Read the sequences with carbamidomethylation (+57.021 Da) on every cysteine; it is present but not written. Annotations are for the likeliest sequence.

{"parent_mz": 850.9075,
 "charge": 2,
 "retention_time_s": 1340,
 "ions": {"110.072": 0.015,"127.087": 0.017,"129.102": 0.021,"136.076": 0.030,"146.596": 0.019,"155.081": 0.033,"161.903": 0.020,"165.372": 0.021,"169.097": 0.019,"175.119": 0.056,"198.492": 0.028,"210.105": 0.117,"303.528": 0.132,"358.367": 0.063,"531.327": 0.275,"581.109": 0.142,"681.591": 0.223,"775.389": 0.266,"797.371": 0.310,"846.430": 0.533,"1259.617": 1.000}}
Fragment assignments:
127.087	a2
155.081	b2
175.119	y1
531.327	y5
775.389	y7
846.430	y8
1259.617	y13
Potential peptides:
1) GPTGEGDAAVAEDAALTR (confidence 0.90)
Modifications: none | Elemental formula: C69H113N21O29 | Calculated monoisotopic mass: 1699.8013 Da | Bond coverage: 6 of 17 | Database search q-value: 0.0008 | Neutral mass: 1699.800 Da | Residues whose order the peaks leave open: G1-P2, T3-E5, G6-V10, E12-D13, A14-T17

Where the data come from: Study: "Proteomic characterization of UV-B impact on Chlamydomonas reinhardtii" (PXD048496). The sample material stems from Chlamydomonas reinhardtii. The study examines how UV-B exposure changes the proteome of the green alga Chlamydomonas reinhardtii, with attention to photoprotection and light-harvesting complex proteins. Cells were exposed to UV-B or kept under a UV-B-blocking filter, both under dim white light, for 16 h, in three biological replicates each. Conditions of this sample: material: cells, membrane-enriched pellet; treatment: UV-B; time: 16 h; medium: High Salt Medium. Proteolysis was carried out with trypsin. The spectra were recorded on Q Exactive HF.